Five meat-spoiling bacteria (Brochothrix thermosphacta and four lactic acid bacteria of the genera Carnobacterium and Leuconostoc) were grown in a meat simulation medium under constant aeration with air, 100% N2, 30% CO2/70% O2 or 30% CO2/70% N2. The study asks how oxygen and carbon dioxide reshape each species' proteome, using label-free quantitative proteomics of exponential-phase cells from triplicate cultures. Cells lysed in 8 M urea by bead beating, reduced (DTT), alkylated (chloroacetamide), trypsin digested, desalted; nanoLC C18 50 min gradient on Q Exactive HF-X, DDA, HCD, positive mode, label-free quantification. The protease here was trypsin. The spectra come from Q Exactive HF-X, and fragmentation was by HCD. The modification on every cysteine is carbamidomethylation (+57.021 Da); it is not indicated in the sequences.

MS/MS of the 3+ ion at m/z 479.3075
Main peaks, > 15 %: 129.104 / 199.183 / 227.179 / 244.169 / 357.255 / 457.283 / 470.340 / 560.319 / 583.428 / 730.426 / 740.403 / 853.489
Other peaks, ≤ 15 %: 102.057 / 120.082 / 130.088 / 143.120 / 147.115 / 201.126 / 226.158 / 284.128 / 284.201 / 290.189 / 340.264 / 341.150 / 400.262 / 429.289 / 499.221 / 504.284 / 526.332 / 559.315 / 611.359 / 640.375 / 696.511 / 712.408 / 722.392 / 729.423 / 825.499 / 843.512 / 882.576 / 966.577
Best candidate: KISAGPGEIILIPK
Confidence: confident, 99%
Modified residues: none
Theoretical neutral mass: 1434.8810 Da
Intensity explained: 77%
Bonds covered: 10 of 13
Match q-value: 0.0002
Species: Carnobacterium maltaromaticum
Observed mass: 1434.901 Da
Ions assigned:
102.06 imm E
129.10 y1-H2O
130.09 y1-NH3
147.12 y1
199.18 II-CO internal
201.13 IS internal
226.16 y2-H2O
227.18 II internal
244.17 y2
284.13 PGE internal
340.26 IIL internal
341.15 GPGE internal
357.26 y3
400.26 b4
429.29 a5
457.28 b5
470.34 y4
583.43 y5
611.36 b7
696.51 y6
712.41 a8
722.39 b8-H2O
740.40 b8
825.50 a9
853.49 b9
882.58 y8
966.58 b10